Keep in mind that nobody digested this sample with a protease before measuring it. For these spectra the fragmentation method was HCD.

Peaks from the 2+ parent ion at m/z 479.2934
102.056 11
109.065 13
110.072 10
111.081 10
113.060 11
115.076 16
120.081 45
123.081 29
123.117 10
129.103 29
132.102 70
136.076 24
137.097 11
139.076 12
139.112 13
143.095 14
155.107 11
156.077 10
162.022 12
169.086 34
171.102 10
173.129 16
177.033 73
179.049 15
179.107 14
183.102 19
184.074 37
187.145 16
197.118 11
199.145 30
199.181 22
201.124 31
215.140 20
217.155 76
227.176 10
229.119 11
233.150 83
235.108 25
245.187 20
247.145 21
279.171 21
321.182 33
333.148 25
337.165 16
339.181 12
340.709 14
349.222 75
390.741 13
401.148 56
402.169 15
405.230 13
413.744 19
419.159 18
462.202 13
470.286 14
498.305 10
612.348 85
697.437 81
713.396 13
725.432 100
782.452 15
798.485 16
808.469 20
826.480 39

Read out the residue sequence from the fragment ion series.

Precursor: m/z 479.2934; charge: 2+; neutral mass: 956.572 Da.

b ions: N-terminus first, starting mass one proton (1.007):
b2 227.176: +226.169 = perhaps L/I + L/I
b4 498.305: +271.129 = a mass that would fit D + R
b5 612.348: +114.043 = N
b6 725.432: +113.084 = L/I
b7 826.480: +101.048 = T
Step from the final b ion to the whole peptide (MH+ - H2O): 113.09 = L/I

Combined: (226.169 Da)(271.129 Da)NLTL. These steps give only the mass of each gap. L = Leu or Ile.

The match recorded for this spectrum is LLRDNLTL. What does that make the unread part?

- LL: calculated 226.168, observed 226.169
- RD: calculated 271.128, observed 271.129
The whole peptide comes to 956.565 Da, against 956.572 measured.

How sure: 0.99
Labelled peaks: y1 = 132.102, y2 = 233.150, b2 = 227.176, b4 = 498.305, b5 = 612.348, b6 = 725.432, b7 = 826.480, b7 2+ = 413.744, y2-H2O = 215.140, y6-H2O = 713.396, b7-H2O = 808.469, b7-NH3 2+ = 405.230, a2 = 199.181, a6 = 697.437, a7 = 798.485, p-H2O 2+ = 470.286